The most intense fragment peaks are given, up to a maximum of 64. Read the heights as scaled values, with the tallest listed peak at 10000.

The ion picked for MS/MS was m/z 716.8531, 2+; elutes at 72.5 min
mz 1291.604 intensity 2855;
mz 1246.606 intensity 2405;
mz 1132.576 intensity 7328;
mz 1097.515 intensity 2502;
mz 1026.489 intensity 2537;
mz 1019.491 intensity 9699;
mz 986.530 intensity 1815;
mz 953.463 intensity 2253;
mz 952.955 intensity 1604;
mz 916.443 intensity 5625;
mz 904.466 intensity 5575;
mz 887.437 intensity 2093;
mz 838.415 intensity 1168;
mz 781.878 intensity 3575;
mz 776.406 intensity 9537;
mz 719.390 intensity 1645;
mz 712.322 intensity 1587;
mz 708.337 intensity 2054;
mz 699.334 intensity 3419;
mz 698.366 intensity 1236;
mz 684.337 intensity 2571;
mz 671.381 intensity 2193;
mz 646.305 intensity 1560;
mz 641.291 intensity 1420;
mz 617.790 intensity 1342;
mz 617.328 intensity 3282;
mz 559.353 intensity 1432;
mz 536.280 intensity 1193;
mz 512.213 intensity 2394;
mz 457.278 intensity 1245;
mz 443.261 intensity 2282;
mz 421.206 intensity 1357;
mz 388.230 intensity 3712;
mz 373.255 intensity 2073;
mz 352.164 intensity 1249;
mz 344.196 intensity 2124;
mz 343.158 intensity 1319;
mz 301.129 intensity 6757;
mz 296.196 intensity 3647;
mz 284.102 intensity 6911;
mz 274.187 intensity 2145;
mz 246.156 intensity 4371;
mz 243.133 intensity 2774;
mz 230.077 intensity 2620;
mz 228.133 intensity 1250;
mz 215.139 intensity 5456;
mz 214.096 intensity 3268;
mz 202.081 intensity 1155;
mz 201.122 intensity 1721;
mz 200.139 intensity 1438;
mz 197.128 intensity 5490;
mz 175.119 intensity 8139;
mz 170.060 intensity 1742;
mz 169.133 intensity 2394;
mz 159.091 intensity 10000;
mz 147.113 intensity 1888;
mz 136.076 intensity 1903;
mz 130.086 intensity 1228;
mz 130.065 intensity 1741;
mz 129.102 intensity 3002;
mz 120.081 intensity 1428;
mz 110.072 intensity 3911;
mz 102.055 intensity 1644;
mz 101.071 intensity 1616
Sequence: WNLDQGC(+57.02)SVVVR [high, 99%]
Molecular formula: C61H97N19O19S; Error: -0.9 ppm; Intensity explained: 43%; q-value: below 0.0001; Protein: NADP-dependent oxidoreductase domain-containing protein (AXG93_369s1240, A0A176VSN9); Organism: Marchantia polymorpha; Precursor neutral mass: 1431.692 Da; Residues whose order the peaks leave open: W1-N2, S8-V9
Peak assignments:
* 159.091 = imm W
* 1019.491 = y9
* 776.406 = y7
* 175.119 = y1
* 1132.576 = y10
* 284.102 = b2-17
* 301.129 = b2
* 904.466 = y8
* 512.213 = b4-17
* 274.187 = y2
* 887.437 = y8-17
* 373.255 = y3
* 708.337 = precursor-17(2+)
* 719.390 = y6
* 101.071 = imm Q
* 200.139 = int(NL-28)
* 559.353 = y5
* 343.158 = int(NLD)
* 228.133 = int(NL)

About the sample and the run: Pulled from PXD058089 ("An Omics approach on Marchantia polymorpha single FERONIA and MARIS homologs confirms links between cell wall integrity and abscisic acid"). Source species: Marchantia polymorpha. Sample conditions: run type: fraction series; material: thallus with rhizoids; pooled conditions: Tak-1, Tak-2, Mpfer-1, Mpmri-1; extract: strong cation exchange fractionation; fraction: SCX fraction 8. The proteins had been digested by trypsin. Note that the data were acquired on Q Exactive Plus with HCD fragmentation.